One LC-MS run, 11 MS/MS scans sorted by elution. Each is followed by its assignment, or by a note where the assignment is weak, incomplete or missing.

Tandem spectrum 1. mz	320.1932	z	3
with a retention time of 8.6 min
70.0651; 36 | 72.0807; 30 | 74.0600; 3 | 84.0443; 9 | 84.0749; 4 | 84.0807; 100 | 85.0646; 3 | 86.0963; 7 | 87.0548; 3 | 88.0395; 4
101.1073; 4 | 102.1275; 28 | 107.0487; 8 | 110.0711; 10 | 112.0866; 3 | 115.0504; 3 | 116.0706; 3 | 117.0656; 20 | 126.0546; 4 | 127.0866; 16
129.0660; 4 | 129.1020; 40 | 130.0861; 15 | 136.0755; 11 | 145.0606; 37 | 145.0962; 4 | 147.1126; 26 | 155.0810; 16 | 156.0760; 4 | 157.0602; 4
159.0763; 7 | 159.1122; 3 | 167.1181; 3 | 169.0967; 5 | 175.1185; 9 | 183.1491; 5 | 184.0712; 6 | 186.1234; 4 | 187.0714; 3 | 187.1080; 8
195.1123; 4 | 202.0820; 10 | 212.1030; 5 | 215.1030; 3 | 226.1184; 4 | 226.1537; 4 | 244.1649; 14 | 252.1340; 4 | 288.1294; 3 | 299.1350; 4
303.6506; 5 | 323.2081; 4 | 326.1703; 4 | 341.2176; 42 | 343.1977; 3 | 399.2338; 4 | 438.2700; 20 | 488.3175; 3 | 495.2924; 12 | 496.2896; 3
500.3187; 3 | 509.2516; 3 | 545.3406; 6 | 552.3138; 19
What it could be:
- KVDAGGK(cam)VK, probability 0.35
- something else, probability 0.65
Peak labels: 84.0807: immonium K-NH3, 129.1020: y(1)-H2O, 72.0807: immonium V, 147.1126: y(1), 130.0861: y(1)-NH3, 545.3406: y(5), 326.1703: b(3)-NH3, 88.0395: immonium D, 101.1073: a(1), 343.1977: b(3), 74.0600: y(1) 2+, 488.3175: y(4)

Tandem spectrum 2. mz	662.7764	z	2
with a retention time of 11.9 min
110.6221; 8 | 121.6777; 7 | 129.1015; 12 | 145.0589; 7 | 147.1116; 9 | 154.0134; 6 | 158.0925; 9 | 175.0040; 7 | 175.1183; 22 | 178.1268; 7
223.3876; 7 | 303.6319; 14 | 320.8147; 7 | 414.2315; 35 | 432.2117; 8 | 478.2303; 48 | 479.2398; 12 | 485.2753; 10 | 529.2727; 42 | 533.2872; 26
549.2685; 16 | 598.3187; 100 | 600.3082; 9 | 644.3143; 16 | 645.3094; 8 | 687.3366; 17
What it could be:
- GSTDEM(ox)SAPGAER selected as M+1, probability 0.99
Peak labels: 529.2727: y(5), 175.1183: y(1), 687.3366: y(7), 158.0925: y(1)-NH3, 600.3082: y(6), 432.2117: y(4), 145.0589: b(2)

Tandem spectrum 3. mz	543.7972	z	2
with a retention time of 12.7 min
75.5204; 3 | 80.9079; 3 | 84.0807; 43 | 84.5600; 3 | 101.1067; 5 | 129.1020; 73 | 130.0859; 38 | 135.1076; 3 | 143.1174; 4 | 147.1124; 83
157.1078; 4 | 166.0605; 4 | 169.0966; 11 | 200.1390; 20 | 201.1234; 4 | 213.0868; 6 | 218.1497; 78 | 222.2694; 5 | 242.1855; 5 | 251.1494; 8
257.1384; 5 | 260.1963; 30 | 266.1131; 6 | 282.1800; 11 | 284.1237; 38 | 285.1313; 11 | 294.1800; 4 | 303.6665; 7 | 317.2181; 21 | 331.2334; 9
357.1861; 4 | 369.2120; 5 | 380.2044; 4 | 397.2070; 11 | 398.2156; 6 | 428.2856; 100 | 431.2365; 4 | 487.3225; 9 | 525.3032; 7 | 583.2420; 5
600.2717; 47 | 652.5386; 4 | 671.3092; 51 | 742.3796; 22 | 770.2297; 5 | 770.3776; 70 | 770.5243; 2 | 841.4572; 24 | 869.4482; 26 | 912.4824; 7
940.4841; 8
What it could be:
- RAEAGDAVVAK, probability 0.99
Peak labels: 147.1124: y(1), 218.1497: y(2), 129.1020: y(1)-H2O, 770.3776: b(8), 671.3092: b(7), 600.2717: b(6), 84.0807: immonium K-NH3, 130.0859: y(1)-NH3, 869.4482: b(9), 742.3796: a(8), 317.2181: y(3), 200.1390: y(2)-H2O, 487.3225: y(5), 940.4841: b(10), 912.4824: y(10)-H2O, 101.1067: immonium K, 583.2420: b(6)-NH3, 201.1234: y(2)-NH3, 357.1861: b(3)

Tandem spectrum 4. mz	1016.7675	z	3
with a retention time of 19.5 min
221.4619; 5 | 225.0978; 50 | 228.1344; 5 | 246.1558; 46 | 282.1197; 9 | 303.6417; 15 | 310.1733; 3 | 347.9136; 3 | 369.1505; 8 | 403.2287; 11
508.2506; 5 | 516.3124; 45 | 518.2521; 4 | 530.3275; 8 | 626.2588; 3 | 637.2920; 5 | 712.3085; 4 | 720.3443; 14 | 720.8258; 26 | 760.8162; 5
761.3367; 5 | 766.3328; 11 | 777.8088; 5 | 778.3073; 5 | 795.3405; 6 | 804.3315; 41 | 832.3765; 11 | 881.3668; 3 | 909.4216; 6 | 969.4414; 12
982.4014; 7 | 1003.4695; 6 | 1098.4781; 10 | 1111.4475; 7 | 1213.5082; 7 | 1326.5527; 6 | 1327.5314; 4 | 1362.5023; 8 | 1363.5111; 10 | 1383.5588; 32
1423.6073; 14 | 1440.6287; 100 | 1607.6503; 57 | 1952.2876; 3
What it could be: no peptide assigned

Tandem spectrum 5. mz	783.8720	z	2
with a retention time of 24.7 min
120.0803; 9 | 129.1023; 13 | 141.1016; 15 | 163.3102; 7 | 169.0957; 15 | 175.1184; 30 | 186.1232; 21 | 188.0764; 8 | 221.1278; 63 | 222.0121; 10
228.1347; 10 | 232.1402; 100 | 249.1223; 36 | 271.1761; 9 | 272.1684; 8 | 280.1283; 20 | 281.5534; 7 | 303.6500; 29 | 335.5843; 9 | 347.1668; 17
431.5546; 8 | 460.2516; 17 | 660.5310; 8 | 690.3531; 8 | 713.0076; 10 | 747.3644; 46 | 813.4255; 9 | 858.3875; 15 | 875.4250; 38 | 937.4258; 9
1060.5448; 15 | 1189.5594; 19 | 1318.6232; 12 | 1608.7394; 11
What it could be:
- TFEEK(cam)QGTEIDGR, probability 0.75
- something else, probability 0.25
Peak labels: 232.1402: y(2), 221.1278: a(2), 747.3644: y(7), 875.4250: y(8), 249.1223: b(2), 175.1184: y(1), 1189.5594: y(10), 347.1668: y(3), 460.2516: y(4), 1060.5448: y(9), 858.3875: y(8)-NH3, 1318.6232: y(11), 120.0803: immonium F, 690.3531: y(6)

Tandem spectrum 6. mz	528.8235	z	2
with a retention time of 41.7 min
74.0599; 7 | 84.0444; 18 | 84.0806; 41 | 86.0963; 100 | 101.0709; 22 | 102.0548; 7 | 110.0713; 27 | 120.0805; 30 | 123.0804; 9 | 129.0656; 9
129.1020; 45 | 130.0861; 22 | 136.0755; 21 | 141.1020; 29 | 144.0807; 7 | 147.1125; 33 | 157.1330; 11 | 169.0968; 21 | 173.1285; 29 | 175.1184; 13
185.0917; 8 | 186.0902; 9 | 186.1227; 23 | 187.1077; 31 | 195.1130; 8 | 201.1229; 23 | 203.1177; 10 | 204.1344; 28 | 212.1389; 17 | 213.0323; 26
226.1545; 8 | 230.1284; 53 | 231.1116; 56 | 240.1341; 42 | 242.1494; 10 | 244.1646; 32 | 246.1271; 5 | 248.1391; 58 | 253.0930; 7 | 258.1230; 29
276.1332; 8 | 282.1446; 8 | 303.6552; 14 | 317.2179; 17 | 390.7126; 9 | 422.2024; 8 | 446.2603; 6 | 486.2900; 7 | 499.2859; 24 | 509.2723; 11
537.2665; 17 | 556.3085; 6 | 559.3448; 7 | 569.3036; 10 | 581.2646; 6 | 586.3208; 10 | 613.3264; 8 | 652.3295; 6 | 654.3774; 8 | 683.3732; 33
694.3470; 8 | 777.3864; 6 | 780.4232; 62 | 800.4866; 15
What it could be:
- AK(cam)LQIELGK, probability 0.70
- (cam)-AKLQIELGK, probability 0.20
Peak labels (first sequence): 86.0963: immonium L/I, 129.1020: y(1)-H2O, 240.1341: b(2)-NH3, 84.0806: immonium K-NH3, 147.1125: y(1), 187.1077: y(2)-NH3, 204.1344: y(2), 186.1227: y(2)-H2O, 101.0709: immonium Q, 130.0861: y(1)-NH3, 84.0444: immonium E-H2O, 317.2179: y(3), 800.4866: y(7), 559.3448: y(5), 102.0548: immonium E, 446.2603: y(4)

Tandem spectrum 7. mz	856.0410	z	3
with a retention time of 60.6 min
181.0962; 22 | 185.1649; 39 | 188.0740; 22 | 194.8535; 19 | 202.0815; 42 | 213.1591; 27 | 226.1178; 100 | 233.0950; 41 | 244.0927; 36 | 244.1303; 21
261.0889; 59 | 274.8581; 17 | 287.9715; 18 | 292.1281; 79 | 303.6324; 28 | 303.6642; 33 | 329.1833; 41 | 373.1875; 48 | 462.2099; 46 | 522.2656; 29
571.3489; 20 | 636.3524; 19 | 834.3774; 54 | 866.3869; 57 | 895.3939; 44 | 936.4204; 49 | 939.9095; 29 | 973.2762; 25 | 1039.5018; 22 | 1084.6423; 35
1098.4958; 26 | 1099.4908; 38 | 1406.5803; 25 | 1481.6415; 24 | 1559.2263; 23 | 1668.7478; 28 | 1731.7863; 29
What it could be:
- MENSPQFPIDGC(cam)TTHM(ox)ENLAEK selected as M+1, probability 0.60
- something else, probability 0.40
Peak labels: 261.0889: b(2), 866.3869: y(15) 2+, 373.1875: int PQF, 233.0950: a(2), 329.1833: y(3)-H2O, 1731.7863: y(15), 939.9095: y(16) 2+, 1406.5803: y(12)

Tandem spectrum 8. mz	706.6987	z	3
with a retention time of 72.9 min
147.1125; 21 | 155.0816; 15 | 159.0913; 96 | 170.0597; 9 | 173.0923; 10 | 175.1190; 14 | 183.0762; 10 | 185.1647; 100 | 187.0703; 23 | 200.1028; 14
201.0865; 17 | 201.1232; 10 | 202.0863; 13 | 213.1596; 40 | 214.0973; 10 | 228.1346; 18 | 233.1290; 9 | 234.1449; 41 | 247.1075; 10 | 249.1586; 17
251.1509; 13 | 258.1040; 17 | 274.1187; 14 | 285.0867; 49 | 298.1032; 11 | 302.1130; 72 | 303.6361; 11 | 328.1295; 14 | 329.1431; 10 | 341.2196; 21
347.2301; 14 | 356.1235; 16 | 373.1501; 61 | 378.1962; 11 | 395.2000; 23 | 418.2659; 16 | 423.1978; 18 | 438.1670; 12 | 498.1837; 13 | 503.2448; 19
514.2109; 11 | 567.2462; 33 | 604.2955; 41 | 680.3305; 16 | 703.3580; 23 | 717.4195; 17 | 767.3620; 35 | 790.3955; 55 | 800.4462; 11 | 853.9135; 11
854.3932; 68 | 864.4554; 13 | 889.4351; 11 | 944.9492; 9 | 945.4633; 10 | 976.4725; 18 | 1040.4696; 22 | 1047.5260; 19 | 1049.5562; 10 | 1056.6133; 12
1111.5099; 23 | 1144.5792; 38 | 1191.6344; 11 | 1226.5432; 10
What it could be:
- IVQAEGEAEAAK(cam)M(ox)LGEALSK, probability 0.90
Peak labels: 185.1647: a(2), 234.1449: y(2), 213.1596: b(2), 147.1125: y(1), 341.2196: b(3), 717.4195: y(7), 418.2659: y(4), 347.2301: y(3), 864.4554: y(8), 889.4351: y(17) 2+, 800.4462: y(8)-CH4SO, 853.9135: y(16) 2+, 1191.6344: y(11), 1049.5562: y(9), 201.1232: y(4)-NH3 2+, 329.1431: int QAE, 944.9492: y(18)-NH3 2+

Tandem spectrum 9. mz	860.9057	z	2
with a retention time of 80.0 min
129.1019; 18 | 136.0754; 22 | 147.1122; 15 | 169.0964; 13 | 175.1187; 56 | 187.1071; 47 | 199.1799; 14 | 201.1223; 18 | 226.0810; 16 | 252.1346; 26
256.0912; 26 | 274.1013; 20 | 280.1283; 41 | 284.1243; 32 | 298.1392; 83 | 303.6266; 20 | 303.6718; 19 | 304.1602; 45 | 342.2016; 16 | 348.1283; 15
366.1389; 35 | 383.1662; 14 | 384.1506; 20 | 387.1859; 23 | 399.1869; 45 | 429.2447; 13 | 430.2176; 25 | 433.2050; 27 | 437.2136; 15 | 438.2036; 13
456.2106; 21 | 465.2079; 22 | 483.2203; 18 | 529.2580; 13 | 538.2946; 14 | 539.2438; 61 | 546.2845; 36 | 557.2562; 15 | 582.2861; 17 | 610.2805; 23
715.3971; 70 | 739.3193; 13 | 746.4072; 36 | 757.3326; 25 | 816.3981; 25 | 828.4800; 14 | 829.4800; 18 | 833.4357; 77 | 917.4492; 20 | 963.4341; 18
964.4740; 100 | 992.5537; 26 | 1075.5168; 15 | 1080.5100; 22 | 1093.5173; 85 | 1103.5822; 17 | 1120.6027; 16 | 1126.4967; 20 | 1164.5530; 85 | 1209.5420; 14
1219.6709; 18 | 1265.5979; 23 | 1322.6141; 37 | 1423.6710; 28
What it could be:
- KPEN(deam)SAESNTEETKR, probability 0.30
- something else, probability 0.70
Peak labels: 964.4740: y(8), 1093.5173: y(9), 1164.5530: y(10), 539.2438: b(5)-H2O, 175.1187: y(1), 256.0912: int N(deam)SA-H2O, 430.2176: y(7)-H2O 2+, 757.3326: b(7), 610.2805: b(6)-H2O, 274.1013: int N(deam)SA, 1075.5168: y(9)-H2O, 557.2562: b(5), 739.3193: b(7)-H2O

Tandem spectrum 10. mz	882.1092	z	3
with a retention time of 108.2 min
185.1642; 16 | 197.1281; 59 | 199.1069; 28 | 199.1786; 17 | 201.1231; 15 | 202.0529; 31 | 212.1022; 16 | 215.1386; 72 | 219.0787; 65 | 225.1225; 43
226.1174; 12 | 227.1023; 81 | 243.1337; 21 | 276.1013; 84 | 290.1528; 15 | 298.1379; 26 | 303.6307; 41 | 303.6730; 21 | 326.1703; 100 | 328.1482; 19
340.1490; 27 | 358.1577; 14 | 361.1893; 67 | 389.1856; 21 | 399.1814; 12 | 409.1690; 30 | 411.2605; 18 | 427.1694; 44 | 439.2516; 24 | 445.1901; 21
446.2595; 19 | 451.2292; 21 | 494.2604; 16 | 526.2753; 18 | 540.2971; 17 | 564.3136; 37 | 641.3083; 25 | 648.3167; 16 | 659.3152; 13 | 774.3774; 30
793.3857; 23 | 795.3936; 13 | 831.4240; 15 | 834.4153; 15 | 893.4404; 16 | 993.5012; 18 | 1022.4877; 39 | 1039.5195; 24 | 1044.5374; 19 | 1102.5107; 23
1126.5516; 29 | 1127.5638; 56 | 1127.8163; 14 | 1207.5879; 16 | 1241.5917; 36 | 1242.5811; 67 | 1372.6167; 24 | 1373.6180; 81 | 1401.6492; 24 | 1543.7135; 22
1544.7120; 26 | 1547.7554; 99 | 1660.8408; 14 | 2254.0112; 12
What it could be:
- ELDSITPEVLPGWK(cam)GMSVSDLADK, probability 0.40
- something else, probability 0.60
Peak labels: 326.1703: int PEV, 1547.7554: y(14), 276.1013: int GMS, 215.1386: a(2), 225.1225: b(2)-H2O, 1022.4877: y(10), 774.3774: y(14) 2+, 340.1490: b(3)-H2O, 641.3083: b(6)-H2O, 439.2516: int PEVL, 243.1337: b(2), 445.1901: b(4), 446.2595: y(4), 328.1482: int TPE, 526.2753: int PGWK(cam), 993.5012: y(18) 2+, 1207.5879: y(11), 648.3167: y(6), 834.4153: y(8), 831.4240: b(15)-H2O 2+, 1660.8408: y(15), 358.1577: b(3), 659.3152: b(6)

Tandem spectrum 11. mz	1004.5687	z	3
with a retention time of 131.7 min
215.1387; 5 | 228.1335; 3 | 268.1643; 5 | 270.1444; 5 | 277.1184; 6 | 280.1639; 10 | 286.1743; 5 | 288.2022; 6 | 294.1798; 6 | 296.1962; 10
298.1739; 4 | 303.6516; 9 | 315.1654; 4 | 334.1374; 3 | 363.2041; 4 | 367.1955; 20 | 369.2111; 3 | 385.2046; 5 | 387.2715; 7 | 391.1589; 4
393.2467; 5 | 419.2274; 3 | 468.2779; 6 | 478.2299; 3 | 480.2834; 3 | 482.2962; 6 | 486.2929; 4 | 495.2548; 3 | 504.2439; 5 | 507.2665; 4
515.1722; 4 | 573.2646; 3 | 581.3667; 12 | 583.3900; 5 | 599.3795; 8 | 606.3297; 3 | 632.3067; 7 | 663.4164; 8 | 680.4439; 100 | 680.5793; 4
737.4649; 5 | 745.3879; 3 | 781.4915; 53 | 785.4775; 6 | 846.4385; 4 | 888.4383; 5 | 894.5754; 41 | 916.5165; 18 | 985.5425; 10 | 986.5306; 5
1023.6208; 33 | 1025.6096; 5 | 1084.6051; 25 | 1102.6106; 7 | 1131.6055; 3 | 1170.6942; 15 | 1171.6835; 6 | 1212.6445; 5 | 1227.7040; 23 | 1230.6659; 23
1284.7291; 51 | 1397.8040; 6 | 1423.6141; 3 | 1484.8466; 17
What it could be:
- VTLATLK(cm)MSVQPTVSLGGFEITPPVVLR, probability 0.75
- something else, probability 0.25
Peak labels: 680.4439: y(6), 781.4915: y(7), 1284.7291: y(12), 894.5754: y(8), 1023.6208: y(9), 1084.6051: b(10)-H2O, 1227.7040: y(11), 1230.6659: b(11), 916.5165: b(8), 1484.8466: y(14), 1170.6942: y(10), 581.3667: b(6)-H2O, 280.1639: int PTV-H2O, 985.5425: b(9)-H2O, 296.1962: b(3)-H2O, 599.3795: b(6), 663.4164: y(6)-NH3, 387.2715: y(3), 1102.6106: b(10), 288.2022: y(2), 468.2779: b(5)-H2O, 785.4775: b(7), 294.1798: int PPV, 1397.8040: y(13), 277.1184: int FE, 393.2467: b(7) 2+, 1212.6445: b(11)-H2O, 986.5306: b(9)-NH3, 504.2439: int K(cm)MSV, 385.2046: int PTVS, 583.3900: y(5), 268.1643: int TLA-H2O, 286.1743: int TLA, 215.1387: int TL, 298.1739: int PTV, 315.1654: int SVQ, 391.1589: int GGFE, 486.2929: b(5), 334.1374: int GFE, 228.1335: int VQ

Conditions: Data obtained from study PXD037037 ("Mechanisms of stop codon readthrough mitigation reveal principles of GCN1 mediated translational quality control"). The study's record names Caenorhabditis elegans and Homo sapiens. Proteins were digested with trypsin. Instrument = Q Exactive HF; fragmentation = HCD.